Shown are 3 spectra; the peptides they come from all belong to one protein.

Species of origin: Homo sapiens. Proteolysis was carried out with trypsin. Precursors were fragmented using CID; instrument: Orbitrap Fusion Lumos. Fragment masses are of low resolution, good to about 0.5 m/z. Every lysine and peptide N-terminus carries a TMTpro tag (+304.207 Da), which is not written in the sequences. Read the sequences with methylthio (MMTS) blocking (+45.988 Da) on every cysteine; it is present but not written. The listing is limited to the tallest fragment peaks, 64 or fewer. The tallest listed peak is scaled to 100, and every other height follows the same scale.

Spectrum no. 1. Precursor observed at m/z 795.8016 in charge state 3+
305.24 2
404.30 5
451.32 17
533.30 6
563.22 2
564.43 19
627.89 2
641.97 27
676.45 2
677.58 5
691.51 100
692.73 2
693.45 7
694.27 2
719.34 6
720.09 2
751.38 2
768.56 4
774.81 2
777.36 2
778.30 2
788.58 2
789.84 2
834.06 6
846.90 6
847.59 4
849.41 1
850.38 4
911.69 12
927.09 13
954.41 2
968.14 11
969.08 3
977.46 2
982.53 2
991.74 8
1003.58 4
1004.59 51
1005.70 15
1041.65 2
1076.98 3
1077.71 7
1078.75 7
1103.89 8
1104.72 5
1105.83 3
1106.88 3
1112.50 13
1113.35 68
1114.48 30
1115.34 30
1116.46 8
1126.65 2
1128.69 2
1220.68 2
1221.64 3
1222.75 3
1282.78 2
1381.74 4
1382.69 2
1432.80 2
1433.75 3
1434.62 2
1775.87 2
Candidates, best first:
1. VEGEMKVPDVEIK, probability 0.99
What each peak is:
305.24 2 ?
404.30 5 b1+
451.32 17 y1+
533.30 6 b2+
563.22 2 ?
564.43 19 y2+
627.89 2 ?
641.97 27 b6++
676.45 2 ?
677.58 5 ?
691.51 100 b7++
692.73 2 ?
693.45 7 y3+
694.27 2 y3+ M+1
719.34 6 b4+
720.09 2 ?
751.38 2 ?
768.56 4 y8++
774.81 2 ?
777.36 2 ?
778.30 2 ?
788.58 2 ?
789.84 2 parent-H2O+++
834.06 6 y9++
846.90 6 b10++
847.59 4 ?
849.41 1 ?
850.38 4 b5+
911.69 12 b11++
927.09 13 y11++
954.41 2 ?
968.14 11 b12++
969.08 3 ?
977.46 2 ?
982.53 2 ?
991.74 8 y12++
1003.58 4 ?
1004.59 51 y6+
1005.70 15 y6+ M+1
1041.65 2 ?
1076.98 3 ?
1077.71 7 ?
1078.75 7 ?
1103.89 8 ?
1104.72 5 ?
1105.83 3 ?
1106.88 3 ?
1112.50 13 ?
1113.35 68 ?
1114.48 30 ?
1115.34 30 ?
1116.46 8 ?
1126.65 2 ?
1128.69 2 ?
1220.68 2 ?
1221.64 3 ?
1222.75 3 ?
1282.78 2 b6+
1381.74 4 b7+
1382.69 2 b7+ M+1
1432.80 2 ?
1433.75 3 ?
1434.62 2 ?
1775.87 2 ?

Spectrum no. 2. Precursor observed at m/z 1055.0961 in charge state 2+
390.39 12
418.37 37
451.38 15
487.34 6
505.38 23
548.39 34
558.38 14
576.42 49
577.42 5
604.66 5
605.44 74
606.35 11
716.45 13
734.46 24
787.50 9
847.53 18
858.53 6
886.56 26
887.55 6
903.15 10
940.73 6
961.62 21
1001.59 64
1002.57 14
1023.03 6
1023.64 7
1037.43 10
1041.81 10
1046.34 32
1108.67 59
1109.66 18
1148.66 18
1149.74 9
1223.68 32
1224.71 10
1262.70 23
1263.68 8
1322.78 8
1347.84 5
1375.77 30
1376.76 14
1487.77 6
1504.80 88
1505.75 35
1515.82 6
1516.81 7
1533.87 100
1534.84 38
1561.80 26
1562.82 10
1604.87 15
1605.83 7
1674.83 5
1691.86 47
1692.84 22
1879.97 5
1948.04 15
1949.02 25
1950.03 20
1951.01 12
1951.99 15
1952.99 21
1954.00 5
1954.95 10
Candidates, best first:
1. ISAPNVDFNLEGPK, probability 0.99
What each peak is:
390.39 12 a1+
418.37 37 b1+
451.38 15 y1+
487.34 6 b2-H2O+
505.38 23 b2+
548.39 34 y2+ or a3+
558.38 14 b3-H2O+
576.42 49 b3+
577.42 5 b3+ M+1
604.66 5 ?
605.44 74 y3+
606.35 11 y3+ M+1
716.45 13 y4-H2O+
734.46 24 y4+
787.50 9 b5+
847.53 18 y5+
858.53 6 a6+
886.56 26 b6+
887.55 6 b6+ M+1
903.15 10 ?
940.73 6 ?
961.62 21 y6+
1001.59 64 b7+
1002.57 14 b7+ M+1
1023.03 6 ?
1023.64 7 ?
1037.43 10 ?
1041.81 10 ?
1046.34 32 parent-H2O++
1108.67 59 y7+
1109.66 18 y7+ M+1
1148.66 18 b8+
1149.74 9 b8+ M+1
1223.68 32 y8+
1224.71 10 y8+ M+1
1262.70 23 b9+
1263.68 8 b9+ M+1
1322.78 8 y9+
1347.84 5 a10+
1375.77 30 b10+
1376.76 14 b10+ M+1
1487.77 6 b11-NH3+
1504.80 88 b11+
1505.75 35 b11+ M+1
1515.82 6 y11-H2O+
1516.81 7 y11-NH3+
1533.87 100 y11+
1534.84 38 y11+ M+1
1561.80 26 b12+
1562.82 10 b12+ M+1
1604.87 15 y12+
1605.83 7 y12+ M+1
1674.83 5 y13-NH3+
1691.86 47 y13+
1692.84 22 y13+ M+1
1879.97 5 ?
1948.04 15 ?
1949.02 25 ?
1950.03 20 ?
1951.01 12 ?
1951.99 15 ?
1952.99 21 ?
1954.00 5 ?
1954.95 10 ?

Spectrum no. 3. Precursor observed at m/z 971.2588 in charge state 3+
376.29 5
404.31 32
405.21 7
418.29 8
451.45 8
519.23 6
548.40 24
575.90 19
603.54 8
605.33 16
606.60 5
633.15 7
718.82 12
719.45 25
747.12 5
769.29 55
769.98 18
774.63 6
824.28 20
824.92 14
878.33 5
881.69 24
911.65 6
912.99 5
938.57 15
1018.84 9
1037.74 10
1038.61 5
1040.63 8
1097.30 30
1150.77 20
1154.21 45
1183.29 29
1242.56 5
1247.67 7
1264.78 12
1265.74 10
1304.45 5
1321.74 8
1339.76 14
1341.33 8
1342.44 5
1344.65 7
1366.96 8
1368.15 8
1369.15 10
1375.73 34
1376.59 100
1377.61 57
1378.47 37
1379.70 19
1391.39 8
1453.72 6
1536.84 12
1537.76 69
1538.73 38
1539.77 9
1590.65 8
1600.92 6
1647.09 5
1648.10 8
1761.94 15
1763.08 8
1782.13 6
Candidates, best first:
1. LEGDLKGPEVDIKGPK, probability 0.98
What each peak is:
376.29 5 ?
404.31 32 ?
405.21 7 ?
418.29 8 b1+
451.45 8 y1+
519.23 6 ?
548.40 24 y2+
575.90 19 y5++
603.54 8 ?
605.33 16 y3+
606.60 5 ?
633.15 7 ?
718.82 12 ?
719.45 25 b4+
747.12 5 ?
769.29 55 ?
769.98 18 b13+++
774.63 6 b9++
824.28 20 ?
824.92 14 y10++
878.33 5 ?
881.69 24 b11++
911.65 6 ?
912.99 5 ?
938.57 15 ?
1018.84 9 ?
1037.74 10 y4+
1038.61 5 y4+ M+1
1040.63 8 y11++
1097.30 30 y12++
1150.77 20 y5+
1154.21 45 b13++
1183.29 29 ?
1242.56 5 ?
1247.67 7 ?
1264.78 12 b6+
1265.74 10 ?
1304.45 5 ?
1321.74 8 b7+
1339.76 14 ?
1341.33 8 ?
1342.44 5 ?
1344.65 7 ?
1366.96 8 ?
1368.15 8 ?
1369.15 10 ?
1375.73 34 ?
1376.59 100 ?
1377.61 57 ?
1378.47 37 ?
1379.70 19 ?
1391.39 8 ?
1453.72 6 ?
1536.84 12 ?
1537.76 69 ?
1538.73 38 ?
1539.77 9 ?
1590.65 8 ?
1600.92 6 ?
1647.09 5 b10+
1648.10 8 y10+
1761.94 15 b11+
1763.08 8 b11+ M+1
1782.13 6 ?

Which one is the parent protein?
Neuroblast differentiation-associated protein AHNAK (AHNAK, Q09666).